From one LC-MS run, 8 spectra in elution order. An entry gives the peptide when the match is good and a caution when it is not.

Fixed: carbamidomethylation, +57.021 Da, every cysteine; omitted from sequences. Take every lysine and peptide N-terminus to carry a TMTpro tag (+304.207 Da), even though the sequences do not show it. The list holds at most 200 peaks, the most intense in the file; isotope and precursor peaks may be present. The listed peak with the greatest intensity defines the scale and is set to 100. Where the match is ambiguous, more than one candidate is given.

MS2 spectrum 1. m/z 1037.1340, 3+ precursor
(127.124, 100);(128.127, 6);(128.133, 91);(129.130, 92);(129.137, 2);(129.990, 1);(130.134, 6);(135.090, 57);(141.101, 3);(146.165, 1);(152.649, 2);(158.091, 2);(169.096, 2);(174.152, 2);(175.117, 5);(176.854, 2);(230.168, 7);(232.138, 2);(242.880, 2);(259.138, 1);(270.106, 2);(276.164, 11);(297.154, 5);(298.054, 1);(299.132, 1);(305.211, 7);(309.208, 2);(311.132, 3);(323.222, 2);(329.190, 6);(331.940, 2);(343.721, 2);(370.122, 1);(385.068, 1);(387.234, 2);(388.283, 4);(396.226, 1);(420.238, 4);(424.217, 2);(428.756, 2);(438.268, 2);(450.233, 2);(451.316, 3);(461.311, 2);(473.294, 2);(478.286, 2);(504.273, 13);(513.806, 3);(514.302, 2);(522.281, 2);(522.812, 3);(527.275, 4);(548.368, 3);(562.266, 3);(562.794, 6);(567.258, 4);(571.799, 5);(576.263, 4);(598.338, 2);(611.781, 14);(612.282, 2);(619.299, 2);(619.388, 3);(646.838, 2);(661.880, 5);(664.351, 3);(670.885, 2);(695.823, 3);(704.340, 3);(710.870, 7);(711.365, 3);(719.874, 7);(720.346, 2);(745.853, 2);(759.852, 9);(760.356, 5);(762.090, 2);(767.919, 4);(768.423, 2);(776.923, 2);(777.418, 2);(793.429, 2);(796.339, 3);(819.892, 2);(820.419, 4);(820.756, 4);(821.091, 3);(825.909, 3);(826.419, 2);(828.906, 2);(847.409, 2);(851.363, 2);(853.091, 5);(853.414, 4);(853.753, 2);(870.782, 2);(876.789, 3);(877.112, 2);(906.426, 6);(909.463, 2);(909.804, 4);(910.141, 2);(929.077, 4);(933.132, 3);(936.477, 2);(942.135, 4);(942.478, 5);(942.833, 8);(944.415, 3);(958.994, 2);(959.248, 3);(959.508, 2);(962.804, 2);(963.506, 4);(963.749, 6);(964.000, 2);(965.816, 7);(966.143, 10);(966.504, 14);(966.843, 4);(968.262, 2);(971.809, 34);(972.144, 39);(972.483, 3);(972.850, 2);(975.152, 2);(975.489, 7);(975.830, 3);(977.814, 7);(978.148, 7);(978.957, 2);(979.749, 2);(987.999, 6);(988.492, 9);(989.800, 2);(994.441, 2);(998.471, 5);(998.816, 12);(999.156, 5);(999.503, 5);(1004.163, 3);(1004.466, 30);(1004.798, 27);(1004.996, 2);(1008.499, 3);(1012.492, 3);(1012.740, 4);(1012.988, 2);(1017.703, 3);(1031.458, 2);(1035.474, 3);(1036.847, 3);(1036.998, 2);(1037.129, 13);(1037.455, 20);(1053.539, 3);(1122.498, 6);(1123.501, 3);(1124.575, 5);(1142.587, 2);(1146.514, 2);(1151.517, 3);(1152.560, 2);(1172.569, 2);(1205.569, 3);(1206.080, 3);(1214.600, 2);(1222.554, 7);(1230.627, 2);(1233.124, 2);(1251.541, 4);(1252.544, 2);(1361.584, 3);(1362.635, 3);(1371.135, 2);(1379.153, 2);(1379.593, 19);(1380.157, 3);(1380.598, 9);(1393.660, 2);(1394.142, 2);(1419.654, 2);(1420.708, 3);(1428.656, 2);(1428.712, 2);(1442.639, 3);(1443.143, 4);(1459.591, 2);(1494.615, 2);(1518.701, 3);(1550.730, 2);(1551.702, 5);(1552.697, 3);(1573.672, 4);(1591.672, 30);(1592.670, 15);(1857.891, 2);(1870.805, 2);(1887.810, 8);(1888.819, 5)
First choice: RRS[+79.9663]S[+79.9663]TVAPAQPDGAESEWTDVETR [good]; alternatively RRS[+79.9663]ST[+79.9663]VAPAQPDGAESEWTDVETR [speculative]
Matched intensity: 54%
What each peak is for the leading candidate:
reporter ion: 127.124
reporter ion: 129.130
reporter ion: 128.133
y14: 1591.672
parent-H3PO4+++: 1004.466
parent-H3PO4+++ isotope: 1004.798
parent+++ isotope: 1037.455
y12: 1379.593
y14 isotope: 1592.670
b7++: 611.781
y4: 504.273
parent+++: 1037.129
y2: 276.164
b10++: 759.852
y12 isotope: 1380.598
y17: 1887.810
b10-H3PO4++: 710.870
whole tag: 305.211
b7: 1222.554
reporter ion: 128.127
y7: 906.426
y9: 1122.498
b7-H3PO4++: 562.794
reporter ion: 130.134
y17 isotope: 1888.819
y1: 175.117
b10++ isotope: 760.356
internal PAQ: 297.154
b7-H3PO4: 1124.575
b6-H2O++: 567.258
b6++: 576.263
y14-H2O: 1573.672
b6-H3PO4++: 527.275
y10: 1251.541
y12-H2O: 1361.584
b6-H3PO4: 1053.539
internal AP-CO: 141.101
y17++: 944.415
b10: 1518.701
y14++: 796.339
b9++: 695.823
b6: 1151.517
y9 isotope: 1123.501
y13: 1494.615
y1-NH3: 158.091
y6: 720.346
y17-NH3: 1870.805
internal PDG: 270.106
internal AP: 169.096
b3-H3PO4++: 343.721
b2++: 309.208
y10 isotope: 1252.544
b1: 461.311
b9-H3PO4++: 646.838
parent-NH3+++: 1031.458
y5: 619.299
b15++: 994.441
reporter ion: 129.137
b7++ isotope: 612.282
y15-H2O++: 851.363
y2-NH3: 259.138

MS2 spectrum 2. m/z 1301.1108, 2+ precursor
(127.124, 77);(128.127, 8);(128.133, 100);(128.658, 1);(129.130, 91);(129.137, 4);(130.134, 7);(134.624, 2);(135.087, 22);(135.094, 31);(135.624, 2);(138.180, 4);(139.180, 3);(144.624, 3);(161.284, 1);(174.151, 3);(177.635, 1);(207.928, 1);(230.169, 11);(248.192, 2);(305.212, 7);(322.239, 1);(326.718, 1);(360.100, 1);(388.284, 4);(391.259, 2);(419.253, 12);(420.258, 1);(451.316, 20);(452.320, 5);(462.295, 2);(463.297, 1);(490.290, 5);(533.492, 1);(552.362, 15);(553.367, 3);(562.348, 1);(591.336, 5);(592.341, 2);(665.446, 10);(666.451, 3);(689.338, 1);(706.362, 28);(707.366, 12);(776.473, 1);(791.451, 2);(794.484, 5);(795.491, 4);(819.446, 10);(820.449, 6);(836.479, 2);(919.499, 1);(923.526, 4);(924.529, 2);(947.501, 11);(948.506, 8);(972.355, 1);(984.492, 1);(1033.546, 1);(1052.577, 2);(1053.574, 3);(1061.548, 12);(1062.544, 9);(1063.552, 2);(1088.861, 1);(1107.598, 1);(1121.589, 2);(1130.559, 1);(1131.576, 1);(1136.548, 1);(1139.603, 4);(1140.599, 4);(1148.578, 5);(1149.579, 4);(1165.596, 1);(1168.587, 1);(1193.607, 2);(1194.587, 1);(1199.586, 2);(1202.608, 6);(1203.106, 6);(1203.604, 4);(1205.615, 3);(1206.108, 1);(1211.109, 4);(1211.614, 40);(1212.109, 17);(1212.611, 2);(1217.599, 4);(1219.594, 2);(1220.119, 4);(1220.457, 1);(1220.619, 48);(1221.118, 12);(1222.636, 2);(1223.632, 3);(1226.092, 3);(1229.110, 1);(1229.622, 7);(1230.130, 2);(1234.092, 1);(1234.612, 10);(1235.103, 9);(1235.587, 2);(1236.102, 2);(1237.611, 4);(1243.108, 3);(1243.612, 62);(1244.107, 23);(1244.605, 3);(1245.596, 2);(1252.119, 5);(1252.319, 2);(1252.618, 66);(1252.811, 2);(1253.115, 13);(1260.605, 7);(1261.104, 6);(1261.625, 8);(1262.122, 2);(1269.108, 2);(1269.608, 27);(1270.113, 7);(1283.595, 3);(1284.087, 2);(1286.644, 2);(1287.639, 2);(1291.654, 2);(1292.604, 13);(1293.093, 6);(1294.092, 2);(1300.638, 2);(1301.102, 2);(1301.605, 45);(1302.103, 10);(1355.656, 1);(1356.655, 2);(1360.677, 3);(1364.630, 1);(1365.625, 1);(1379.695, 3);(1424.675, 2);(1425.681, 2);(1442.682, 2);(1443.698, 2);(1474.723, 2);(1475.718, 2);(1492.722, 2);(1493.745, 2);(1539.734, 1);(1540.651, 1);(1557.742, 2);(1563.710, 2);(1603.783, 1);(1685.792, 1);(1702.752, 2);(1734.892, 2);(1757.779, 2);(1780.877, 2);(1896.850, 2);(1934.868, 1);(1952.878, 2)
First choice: NATDLQNSS[+79.9663]M[+15.9949]SEEELTK [good]
Matched intensity: 48%
What each peak is:
reporter ion: 128.133
reporter ion: 129.130
reporter ion: 127.124
b4: 706.362
y8-NH3: 1269.608
y1: 451.316
y2: 552.362
b1: 419.253
b7: 1061.548
b4 isotope: 707.366
b6: 947.501
b5: 819.446
y3: 665.446
b7 isotope: 1062.544
reporter ion: 128.127
b6 isotope: 948.506
whole tag: 305.212
reporter ion: 130.134
b5 isotope: 820.449
parent-H3PO4++: 1252.119
b2: 490.290
y4: 794.484
b3: 591.336
y1 isotope: 452.320
b8: 1148.578
reporter ion: 129.137
b9-H3PO4: 1217.599
y5: 923.526
y7 isotope: 1140.599
y7: 1139.603
y4 isotope: 795.491
b8 isotope: 1149.579
y2 isotope: 553.367
y3 isotope: 666.451
y8-CH4SO isotope: 1223.632
y10-H3PO4: 1442.682
a5: 791.451
y8-CH4SO: 1222.636
y5 isotope: 924.529
y8 isotope: 1287.639
a1: 391.259
y9-H3PO4 isotope: 1356.655
parent++: 1301.102
b3 isotope: 592.341
parent-CH4SO++: 1269.108
a2: 462.295
b7 2nd isotope: 1063.552
y10-H3PO4 isotope: 1443.698
y8: 1286.644
y7-H2O: 1121.589
y6: 1052.577
b1 isotope: 420.258
y4-H2O: 776.473
b10-H3PO4: 1364.630
y9-H3PO4: 1355.656
b8-H2O: 1130.559
b10-H3PO4 isotope: 1365.625
a7: 1033.546
y10: 1540.651
b4-NH3: 689.338

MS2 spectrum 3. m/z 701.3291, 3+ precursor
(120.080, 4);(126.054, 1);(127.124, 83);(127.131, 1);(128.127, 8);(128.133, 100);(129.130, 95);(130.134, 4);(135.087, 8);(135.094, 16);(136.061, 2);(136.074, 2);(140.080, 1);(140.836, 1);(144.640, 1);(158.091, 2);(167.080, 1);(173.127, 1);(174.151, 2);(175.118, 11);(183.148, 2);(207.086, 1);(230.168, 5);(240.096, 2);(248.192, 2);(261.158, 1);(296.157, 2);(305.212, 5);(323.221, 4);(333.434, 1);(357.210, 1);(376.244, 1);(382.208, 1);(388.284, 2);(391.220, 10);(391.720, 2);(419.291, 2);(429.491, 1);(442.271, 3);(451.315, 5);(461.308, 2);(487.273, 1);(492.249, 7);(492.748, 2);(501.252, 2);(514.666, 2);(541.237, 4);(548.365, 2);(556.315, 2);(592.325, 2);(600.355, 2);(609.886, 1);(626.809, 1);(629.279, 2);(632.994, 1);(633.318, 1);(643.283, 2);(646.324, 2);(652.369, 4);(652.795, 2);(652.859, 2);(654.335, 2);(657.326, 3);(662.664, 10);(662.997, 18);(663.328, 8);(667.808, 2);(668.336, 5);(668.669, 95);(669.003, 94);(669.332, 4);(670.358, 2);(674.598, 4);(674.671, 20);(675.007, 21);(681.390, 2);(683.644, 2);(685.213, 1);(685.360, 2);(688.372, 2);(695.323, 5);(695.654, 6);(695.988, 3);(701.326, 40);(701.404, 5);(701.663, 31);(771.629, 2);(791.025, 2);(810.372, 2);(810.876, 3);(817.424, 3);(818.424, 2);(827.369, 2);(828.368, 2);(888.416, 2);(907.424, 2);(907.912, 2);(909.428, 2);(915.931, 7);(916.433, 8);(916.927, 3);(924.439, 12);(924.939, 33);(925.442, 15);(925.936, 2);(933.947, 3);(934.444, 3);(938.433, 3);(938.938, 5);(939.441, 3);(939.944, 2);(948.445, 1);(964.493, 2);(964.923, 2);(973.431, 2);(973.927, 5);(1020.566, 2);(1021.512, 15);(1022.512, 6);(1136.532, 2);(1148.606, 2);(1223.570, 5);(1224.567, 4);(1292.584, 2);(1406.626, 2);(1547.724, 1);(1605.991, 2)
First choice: RHNS[+79.9663]SDGFFNNGPLR [firm]
Matched intensity: 67%
What each peak is:
reporter ion: 128.133
parent-H3PO4+++: 668.669
reporter ion: 129.130
parent-H3PO4+++ isotope: 669.003
reporter ion: 127.124
parent+++: 701.326
parent+++ isotope: 701.663
y9: 1021.512
y1: 175.118
b4-H3PO4++: 391.220
reporter ion: 128.127
b6-H3PO4++: 492.249
parent-H2O+++ isotope: 695.654
y9 isotope: 1022.512
y11: 1223.570
whole tag: 305.212
parent-H2O+++: 695.323
b6++: 541.237
parent-H3PO4+++ 2nd isotope: 669.332
reporter ion: 130.134
imm(F): 120.080
y11 isotope: 1224.567
b12-H3PO4++ isotope: 810.876
parent-H2O+++ 2nd isotope: 695.988
y4: 442.271
y7: 817.424
y13-H3PO4: 1406.626
y12-H3PO4: 1292.584
y1-NH3: 158.091
y7 isotope: 818.424
b6-H3PO4++ isotope: 492.748
b12-H3PO4++: 810.372
y10: 1136.532
y6: 670.358
b4-H3PO4++ isotope: 391.720
b1: 461.308
y5: 556.315
b8++: 643.283
y8: 964.493
internal NGPL: 382.208
reporter ion: 127.131

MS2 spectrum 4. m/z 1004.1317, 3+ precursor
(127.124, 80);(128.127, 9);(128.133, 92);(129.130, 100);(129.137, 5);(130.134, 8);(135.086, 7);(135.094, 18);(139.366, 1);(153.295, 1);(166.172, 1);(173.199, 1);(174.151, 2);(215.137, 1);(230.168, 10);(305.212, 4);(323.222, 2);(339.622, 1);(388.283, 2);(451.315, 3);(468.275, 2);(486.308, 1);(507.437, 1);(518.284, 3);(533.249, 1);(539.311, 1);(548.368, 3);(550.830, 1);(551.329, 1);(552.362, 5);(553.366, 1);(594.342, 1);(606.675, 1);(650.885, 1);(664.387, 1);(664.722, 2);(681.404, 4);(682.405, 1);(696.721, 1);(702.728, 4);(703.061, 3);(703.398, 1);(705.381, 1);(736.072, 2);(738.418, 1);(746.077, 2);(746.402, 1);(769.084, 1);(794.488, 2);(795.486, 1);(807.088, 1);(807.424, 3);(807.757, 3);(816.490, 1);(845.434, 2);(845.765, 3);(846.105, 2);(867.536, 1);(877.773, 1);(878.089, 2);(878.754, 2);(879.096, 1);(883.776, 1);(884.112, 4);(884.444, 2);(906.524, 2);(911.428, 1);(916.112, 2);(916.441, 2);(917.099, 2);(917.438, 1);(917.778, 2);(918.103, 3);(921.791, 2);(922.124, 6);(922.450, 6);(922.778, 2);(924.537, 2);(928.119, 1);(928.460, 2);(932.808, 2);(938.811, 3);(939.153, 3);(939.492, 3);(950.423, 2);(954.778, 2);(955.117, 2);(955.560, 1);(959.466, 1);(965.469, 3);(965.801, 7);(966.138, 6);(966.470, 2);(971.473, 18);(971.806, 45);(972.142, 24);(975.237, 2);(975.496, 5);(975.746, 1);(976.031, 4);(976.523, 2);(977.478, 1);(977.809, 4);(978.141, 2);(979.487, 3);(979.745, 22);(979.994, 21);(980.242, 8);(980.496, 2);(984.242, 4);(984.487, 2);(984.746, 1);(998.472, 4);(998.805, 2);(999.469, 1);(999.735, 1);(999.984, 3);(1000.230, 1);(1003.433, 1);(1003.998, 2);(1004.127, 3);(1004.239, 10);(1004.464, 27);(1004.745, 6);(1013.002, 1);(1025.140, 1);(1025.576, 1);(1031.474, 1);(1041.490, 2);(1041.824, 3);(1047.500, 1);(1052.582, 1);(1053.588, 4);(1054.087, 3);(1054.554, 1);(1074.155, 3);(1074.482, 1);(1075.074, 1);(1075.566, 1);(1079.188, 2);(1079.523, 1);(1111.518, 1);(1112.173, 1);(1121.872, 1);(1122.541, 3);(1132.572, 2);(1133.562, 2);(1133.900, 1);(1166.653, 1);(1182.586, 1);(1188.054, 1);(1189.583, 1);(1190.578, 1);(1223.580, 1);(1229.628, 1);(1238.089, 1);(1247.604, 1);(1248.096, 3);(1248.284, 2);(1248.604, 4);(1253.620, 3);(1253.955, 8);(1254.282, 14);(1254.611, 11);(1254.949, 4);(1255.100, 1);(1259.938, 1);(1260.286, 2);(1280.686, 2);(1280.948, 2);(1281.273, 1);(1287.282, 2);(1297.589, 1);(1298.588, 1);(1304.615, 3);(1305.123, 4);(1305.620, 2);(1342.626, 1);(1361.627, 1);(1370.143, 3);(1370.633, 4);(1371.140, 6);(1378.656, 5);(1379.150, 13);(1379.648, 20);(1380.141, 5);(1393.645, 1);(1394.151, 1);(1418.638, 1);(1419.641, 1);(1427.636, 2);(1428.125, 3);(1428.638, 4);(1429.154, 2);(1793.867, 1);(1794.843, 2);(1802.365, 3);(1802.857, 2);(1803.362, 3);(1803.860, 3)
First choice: YAKESLKEEDES[+79.9663]DDDNM [good]
Matched intensity: 43%
What each peak is:
reporter ion: 129.130
reporter ion: 128.133
reporter ion: 127.124
parent-H3PO4+++ isotope: 971.806
parent-H3PO4+++ 2nd isotope: 972.142
parent-H3PO4+++: 971.473
reporter ion: 128.127
reporter ion: 130.134
reporter ion: 129.137
whole tag: 305.212
b10++: 1053.588
parent+++: 1004.127
b10++ isotope: 1054.087
b1: 468.275
b5++: 594.342
b3++: 486.308
b4++: 550.830
b4++ isotope: 551.329
b6++: 650.885
b2: 539.311

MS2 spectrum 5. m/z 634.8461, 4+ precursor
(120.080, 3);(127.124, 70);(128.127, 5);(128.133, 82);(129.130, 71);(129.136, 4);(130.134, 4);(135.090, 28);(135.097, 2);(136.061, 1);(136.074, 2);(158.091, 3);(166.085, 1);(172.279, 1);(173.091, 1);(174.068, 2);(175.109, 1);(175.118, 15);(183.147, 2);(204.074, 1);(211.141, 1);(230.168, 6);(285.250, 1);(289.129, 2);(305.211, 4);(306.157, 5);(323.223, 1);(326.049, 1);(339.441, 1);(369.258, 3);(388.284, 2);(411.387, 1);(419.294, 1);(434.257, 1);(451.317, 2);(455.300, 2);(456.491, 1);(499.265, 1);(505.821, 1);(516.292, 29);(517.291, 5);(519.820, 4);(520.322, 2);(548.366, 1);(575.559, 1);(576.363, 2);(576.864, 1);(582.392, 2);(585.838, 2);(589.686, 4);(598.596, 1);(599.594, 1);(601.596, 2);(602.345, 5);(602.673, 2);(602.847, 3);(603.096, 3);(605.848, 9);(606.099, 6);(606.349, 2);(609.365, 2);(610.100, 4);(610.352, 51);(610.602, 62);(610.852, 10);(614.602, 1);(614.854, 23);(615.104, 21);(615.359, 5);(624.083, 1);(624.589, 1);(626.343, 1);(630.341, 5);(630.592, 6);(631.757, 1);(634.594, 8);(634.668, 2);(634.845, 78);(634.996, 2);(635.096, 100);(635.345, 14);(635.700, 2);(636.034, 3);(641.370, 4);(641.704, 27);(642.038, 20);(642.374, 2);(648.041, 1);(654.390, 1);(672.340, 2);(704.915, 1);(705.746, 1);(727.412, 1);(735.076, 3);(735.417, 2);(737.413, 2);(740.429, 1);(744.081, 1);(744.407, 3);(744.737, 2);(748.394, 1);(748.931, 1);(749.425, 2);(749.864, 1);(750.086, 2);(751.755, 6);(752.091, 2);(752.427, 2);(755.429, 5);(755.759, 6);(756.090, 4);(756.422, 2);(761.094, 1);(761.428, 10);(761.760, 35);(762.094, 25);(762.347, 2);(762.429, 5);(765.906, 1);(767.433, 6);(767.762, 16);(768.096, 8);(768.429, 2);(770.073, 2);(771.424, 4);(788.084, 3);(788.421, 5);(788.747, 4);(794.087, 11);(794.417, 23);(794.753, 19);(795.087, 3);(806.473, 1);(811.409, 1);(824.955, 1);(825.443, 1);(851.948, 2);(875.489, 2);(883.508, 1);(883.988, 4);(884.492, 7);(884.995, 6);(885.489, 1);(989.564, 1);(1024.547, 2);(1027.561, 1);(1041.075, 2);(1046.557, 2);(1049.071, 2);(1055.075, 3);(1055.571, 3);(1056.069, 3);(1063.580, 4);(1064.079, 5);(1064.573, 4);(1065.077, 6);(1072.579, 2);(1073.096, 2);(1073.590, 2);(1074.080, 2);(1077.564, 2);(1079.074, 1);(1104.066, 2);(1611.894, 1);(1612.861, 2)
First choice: KTAEISS[+79.9663]TALRSSPIMR [speculative]; alternatively KTAEISSTALRSS[+79.9663]PIMR [speculative]; alternatively KTAEIS[+79.9663]STALRSSPIMR [speculative]; alternatively KTAEISSTALRS[+79.9663]SPIMR [speculative]
What each peak is for the leading candidate:
parent++++ isotope: 635.096
reporter ion: 128.133
parent++++: 634.845
reporter ion: 129.130
reporter ion: 127.124
parent-H3PO4++++ isotope: 610.602
parent-H3PO4++++: 610.352
y4: 516.292
y1: 175.118
parent++++ 2nd isotope: 635.345
parent-H3PO4++++ 2nd isotope: 610.852
parent-NH3++++: 630.592
parent-H2O++++: 630.341
y4 isotope: 517.291
b16+++ isotope: 788.421
y2: 306.157
reporter ion: 128.127
reporter ion: 130.134
whole tag: 305.211
b4++: 519.820
reporter ion: 129.136
b15+++: 744.407
b1++: 369.258
b16+++: 788.084
y1-NH3: 158.091
b5++: 576.363
b4++ isotope: 520.322
y2-NH3: 289.129
y6-H2O: 672.340
b15+++ isotope: 744.737
b3++: 455.300
b9-H3PO4++: 740.429
b8-H3PO4++: 704.915
b7-H3PO4++: 654.390
b5++ isotope: 576.864
y13++: 749.864
y4-NH3: 499.265

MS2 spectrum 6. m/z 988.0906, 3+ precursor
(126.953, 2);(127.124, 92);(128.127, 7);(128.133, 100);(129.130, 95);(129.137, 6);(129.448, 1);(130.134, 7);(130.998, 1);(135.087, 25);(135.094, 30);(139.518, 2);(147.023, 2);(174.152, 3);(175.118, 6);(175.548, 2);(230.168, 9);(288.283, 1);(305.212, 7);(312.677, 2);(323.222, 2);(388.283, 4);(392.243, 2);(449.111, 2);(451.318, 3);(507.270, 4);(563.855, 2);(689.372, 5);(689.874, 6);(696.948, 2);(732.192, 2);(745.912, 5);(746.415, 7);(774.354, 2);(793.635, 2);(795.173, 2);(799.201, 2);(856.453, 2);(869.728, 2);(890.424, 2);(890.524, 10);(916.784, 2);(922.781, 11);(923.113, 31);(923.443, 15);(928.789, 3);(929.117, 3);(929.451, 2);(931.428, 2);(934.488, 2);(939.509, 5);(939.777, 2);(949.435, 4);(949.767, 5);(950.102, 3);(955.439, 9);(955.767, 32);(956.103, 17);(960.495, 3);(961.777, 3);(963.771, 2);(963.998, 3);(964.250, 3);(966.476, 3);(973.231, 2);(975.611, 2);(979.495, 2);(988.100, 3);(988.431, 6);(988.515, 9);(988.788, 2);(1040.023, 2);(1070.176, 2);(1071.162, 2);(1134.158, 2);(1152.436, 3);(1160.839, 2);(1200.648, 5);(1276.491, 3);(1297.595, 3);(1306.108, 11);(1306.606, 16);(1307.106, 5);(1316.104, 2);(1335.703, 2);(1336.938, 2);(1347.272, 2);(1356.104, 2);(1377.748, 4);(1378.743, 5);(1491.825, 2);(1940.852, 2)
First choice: SDS[+79.9663]ES[+79.9663]EEEDLPVGEEVCKR [good]
Matched intensity: 51%
What each peak is:
reporter ion: 128.133
reporter ion: 129.130
reporter ion: 127.124
parent-H3PO4+++: 955.439
y10++ isotope: 746.415
reporter ion: 130.134
reporter ion: 128.127
whole tag: 305.212
y1: 175.118
parent+++ isotope: 988.431
reporter ion: 129.137
y9++ isotope: 689.874
y9 isotope: 1378.743
y10++: 745.912
y9++: 689.372
b2: 507.270
y9: 1377.748
parent+++: 988.100
b1: 392.243

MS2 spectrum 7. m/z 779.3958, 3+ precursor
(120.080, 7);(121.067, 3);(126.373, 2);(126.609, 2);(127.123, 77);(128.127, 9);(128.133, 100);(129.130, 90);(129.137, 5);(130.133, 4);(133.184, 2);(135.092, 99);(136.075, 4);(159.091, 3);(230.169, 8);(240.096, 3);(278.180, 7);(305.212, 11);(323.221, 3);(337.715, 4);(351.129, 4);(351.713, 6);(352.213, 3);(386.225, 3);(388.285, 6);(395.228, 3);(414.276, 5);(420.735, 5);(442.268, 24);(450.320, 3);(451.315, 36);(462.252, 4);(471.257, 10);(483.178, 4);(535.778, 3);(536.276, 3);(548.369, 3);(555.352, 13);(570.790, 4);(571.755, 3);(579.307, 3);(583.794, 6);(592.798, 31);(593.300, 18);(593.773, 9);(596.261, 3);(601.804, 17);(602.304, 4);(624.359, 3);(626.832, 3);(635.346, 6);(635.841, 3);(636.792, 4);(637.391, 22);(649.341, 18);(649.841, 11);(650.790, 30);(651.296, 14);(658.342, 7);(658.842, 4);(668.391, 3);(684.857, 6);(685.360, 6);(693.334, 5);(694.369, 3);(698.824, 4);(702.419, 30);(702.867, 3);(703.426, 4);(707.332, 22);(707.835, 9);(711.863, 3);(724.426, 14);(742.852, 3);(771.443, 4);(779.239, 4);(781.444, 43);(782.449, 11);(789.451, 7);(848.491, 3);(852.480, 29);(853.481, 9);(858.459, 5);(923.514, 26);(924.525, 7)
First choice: HLFSS[+79.9663]TENLAAGSWK [fair]; alternatively HLFSST[+79.9663]ENLAAGSWK [speculative]
What each peak is for the leading candidate:
reporter ion: 128.133
reporter ion: 129.130
reporter ion: 127.123
y4: 781.444
y1: 451.315
b8++: 650.790
b3: 702.419
y5: 852.480
y6: 923.514
b1: 442.268
b9++: 707.332
y2: 637.391
b8-H3PO4++: 601.804
b8++ isotope: 651.296
y3: 724.426
b2: 555.352
whole tag: 305.212
y4 isotope: 782.449
b9++ isotope: 707.835
reporter ion: 128.127
y5 isotope: 853.481
b7++: 593.773
b2++: 278.180
b4: 789.451
b9-H3PO4++: 658.342
imm(F): 120.080
y6 isotope: 924.525
b3++: 351.713
reporter ion: 129.137
a1: 414.276
b4-H2O: 771.443
reporter ion: 130.133
b8-H3PO4++ isotope: 602.304
b9-H3PO4++ isotope: 658.842
b9-NH3++: 698.824
b3 isotope: 703.426
b4++: 395.228
b10++: 742.852
b4-H2O++: 386.225
b3++ isotope: 352.213
imm(W): 159.091

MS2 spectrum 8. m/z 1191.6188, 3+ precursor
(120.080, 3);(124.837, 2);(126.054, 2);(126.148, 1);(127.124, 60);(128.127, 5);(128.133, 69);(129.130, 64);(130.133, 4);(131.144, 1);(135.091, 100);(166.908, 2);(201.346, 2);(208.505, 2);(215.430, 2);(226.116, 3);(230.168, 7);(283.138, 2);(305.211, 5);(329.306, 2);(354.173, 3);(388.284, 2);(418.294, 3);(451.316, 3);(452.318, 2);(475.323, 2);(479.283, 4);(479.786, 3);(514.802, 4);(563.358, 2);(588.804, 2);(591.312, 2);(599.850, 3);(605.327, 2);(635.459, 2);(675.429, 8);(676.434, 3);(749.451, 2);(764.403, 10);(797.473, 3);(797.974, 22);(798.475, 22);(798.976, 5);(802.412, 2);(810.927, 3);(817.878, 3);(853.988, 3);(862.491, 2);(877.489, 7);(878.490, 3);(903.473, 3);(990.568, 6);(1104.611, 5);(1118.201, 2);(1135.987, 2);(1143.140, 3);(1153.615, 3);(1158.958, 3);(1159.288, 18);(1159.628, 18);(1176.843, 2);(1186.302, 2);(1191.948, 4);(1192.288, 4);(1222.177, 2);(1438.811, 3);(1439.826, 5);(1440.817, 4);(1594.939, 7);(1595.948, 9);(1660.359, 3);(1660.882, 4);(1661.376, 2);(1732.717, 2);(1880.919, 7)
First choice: LGSSDILNYS[+79.9663]GNLMEPPFQNQKK [good]
Matched intensity: 56%
What each peak is:
reporter ion: 128.133
reporter ion: 129.130
reporter ion: 127.124
y8++ isotope: 798.475
y8++: 797.974
b5: 764.403
y8 isotope: 1595.948
y8: 1594.939
b15-H3PO4: 1880.919
b6: 877.489
b7: 990.568
reporter ion: 128.127
y8++ 2nd isotope: 798.976
b8: 1104.611
whole tag: 305.211
reporter ion: 130.133
y1: 451.316
b1: 418.294
imm(F): 120.080
y9-NH3++: 853.988
b6 isotope: 878.490
parent-H3PO4+++: 1158.958
y7++: 749.451
y4++: 563.358
y9++: 862.491
y1 isotope: 452.318
reporter ion: 131.144

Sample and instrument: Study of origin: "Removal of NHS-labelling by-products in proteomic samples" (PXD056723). Species in the dataset: Homo sapiens and Bos taurus. The sample: strain: Expi293; material: cell line tryptic peptides; treatment: pooled quench conditions; extract: phosphopeptide enriched (Zr IMAC); pooled channels: Tris, hydroxylamine, methylamine quench. Protein digestion was performed with trypsin. Data were collected with HCD fragmentation on Orbitrap Ascend.